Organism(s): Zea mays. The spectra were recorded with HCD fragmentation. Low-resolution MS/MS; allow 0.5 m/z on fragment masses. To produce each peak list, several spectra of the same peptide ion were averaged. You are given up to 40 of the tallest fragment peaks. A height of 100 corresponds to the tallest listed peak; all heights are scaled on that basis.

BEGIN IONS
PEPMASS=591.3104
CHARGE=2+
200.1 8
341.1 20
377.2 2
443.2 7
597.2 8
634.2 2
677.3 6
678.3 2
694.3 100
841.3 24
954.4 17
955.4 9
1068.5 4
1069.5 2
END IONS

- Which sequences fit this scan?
  1. LNLFPGYMAR | 0.99

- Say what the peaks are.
  y3 +MAR 377.2
y5 +GY 597.2
y6 +P 694.3
y7 +F 841.3
y8 +L 954.4
y9 +N 1068.5
b3 +LNL 341.1
y6-NH3 677.3
a2 200.1
y6-NH3 iso1 678.3
y8 iso1 955.4
y9 iso1 1069.5

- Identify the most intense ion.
  Identity of m/z 694.3: y6 - the last 6 residues (PGYMAR), charge 1+.

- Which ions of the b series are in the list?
  b3.